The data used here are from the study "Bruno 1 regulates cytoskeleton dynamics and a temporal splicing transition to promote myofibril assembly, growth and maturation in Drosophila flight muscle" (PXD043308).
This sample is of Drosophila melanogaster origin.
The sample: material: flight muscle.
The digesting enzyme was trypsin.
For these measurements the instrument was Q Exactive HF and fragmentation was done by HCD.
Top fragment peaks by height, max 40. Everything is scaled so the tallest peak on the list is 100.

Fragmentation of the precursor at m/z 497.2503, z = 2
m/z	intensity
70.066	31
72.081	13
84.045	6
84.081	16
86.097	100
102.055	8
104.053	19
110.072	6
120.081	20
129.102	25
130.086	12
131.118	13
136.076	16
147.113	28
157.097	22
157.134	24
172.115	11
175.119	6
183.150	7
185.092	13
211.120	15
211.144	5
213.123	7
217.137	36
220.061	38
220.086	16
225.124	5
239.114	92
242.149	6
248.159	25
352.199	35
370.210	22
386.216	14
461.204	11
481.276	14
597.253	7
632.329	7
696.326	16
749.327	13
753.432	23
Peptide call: SPIVDM[+15.9949]STK
Est. probability: 99%
Modified residues: oxidation on M6 | Formula: C41H72N10O16S | Error: +1.2 ppm | Matched intensity: 41% | Backbone bonds with an ion: 5 of 8 | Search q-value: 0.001 | Protein match: Glutaredoxin-2, mitochondrial (Grx1, Q9VVT6) | Protein's organism: Drosophila melanogaster | Observed mass: 992.486 Da
Interpreted peaks: 147.113 y1, 248.159 y2, 597.253 y5, 696.326 y6, 185.092 b2, 129.102 y1-H2O, 130.086 y1-NH3, 157.097 a2, 70.066 Imm-P, 72.081 Imm-V, 84.081 Imm-K-NH3, 86.097 Imm-L/I, 104.053 Imm-M